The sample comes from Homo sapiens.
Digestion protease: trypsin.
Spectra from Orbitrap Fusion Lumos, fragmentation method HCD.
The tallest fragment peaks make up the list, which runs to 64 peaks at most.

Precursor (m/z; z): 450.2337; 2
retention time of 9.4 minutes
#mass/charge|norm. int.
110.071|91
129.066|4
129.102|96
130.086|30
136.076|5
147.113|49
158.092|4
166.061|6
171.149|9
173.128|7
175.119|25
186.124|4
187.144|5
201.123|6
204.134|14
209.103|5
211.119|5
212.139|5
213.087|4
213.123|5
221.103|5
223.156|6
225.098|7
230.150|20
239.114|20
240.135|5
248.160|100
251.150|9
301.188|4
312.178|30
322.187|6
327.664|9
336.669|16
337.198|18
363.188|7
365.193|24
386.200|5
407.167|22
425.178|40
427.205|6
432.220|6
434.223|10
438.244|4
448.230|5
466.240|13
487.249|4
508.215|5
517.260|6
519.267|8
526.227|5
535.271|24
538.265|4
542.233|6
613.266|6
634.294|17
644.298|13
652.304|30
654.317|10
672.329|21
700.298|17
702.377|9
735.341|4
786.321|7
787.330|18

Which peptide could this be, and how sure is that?
1) GGIHTADTK: 99%

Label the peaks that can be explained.
110.07 is Imm-H | 129.10 is y1-H2O | 130.09 is y1-NH3 | 147.11 is y1 | 209.10 is y4-NH3++ | 211.12 is internal-HT-CO | 221.10 is internal-HT-H2O | 223.16 is internal-IH-CO | 230.15 is y2-H2O | 239.11 is internal-HT | 248.16 is y2 | 251.15 is internal-IH | 327.66 is y6-H2O++ | 336.67 is y6++ | 337.20 is a4 | 363.19 is y3 | 365.19 is b4 | 425.18 is internal-HTAD | 434.22 is y4 | 438.24 is a5 | 448.23 is b5-H2O | 466.24 is b5 | 517.26 is y5-H2O | 519.27 is b6-H2O | 535.27 is y5 | 634.29 is b7-H2O | 652.30 is b7 | 654.32 is y6-H2O | 672.33 is y6 | 735.34 is b8-H2O

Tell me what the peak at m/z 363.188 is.
mz=363.188; ion=y3; description=the last 3 residues (DTK), charge 1+

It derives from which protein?
RNA 3'-terminal phosphate cyclase (RTCA, O00442), residues 86 to 94.